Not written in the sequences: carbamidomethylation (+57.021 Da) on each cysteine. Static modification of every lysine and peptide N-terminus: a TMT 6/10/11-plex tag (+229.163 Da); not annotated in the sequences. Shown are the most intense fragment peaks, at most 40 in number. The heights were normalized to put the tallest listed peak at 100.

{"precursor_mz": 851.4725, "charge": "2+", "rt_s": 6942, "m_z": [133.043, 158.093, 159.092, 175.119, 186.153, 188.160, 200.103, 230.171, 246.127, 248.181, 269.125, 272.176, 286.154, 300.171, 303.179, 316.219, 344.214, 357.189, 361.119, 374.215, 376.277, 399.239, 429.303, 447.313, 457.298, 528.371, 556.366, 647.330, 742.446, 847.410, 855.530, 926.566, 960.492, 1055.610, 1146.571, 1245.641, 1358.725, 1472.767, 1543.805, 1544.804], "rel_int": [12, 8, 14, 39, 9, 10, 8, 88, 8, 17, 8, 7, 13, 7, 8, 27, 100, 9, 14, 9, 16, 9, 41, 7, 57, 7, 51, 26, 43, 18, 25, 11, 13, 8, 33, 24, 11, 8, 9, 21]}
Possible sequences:
  NIVWIAECIAQR: 99%
Modifications: only the fixed ones
Precursor error: +4.1 ppm
Explained intensity: 87%
Cleavages seen: 10 of 11
Residues whose order the peaks leave open: C8-I9
Identified fragments:
133.043 imm. C(cam)
158.093 y1-NH3
159.092 imm. W
175.119 y1
200.103 int(AQ)
230.171 whole tag
272.176 int(WI-CO)
286.154 y2-NH3
300.171 int(WI)
303.179 y2
316.219 a1
344.214 b1
357.189 y3-NH3
361.119 int(AEC)
374.215 y3
399.239 int(IVW)
429.303 a2
457.298 b2
528.371 a3
556.366 b3
647.330 y5
742.446 b4
847.410 y7
855.530 b5
926.566 b6
960.492 y8
1055.610 b7
1146.571 y9
1245.641 y10
1358.725 y11

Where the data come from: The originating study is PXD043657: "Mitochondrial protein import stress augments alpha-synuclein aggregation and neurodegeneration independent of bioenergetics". The biological material was derived from Mus musculus. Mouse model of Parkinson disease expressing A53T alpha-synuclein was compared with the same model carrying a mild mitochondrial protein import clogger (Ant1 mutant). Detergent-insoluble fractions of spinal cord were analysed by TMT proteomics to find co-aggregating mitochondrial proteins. Conditions of this sample: material: spinal cord, Triton X-100 insoluble fraction; extract: 0.5% Triton X-100 insoluble fraction. The protein sample was treated with trypsin for digestion. Instrument | Orbitrap Fusion Lumos.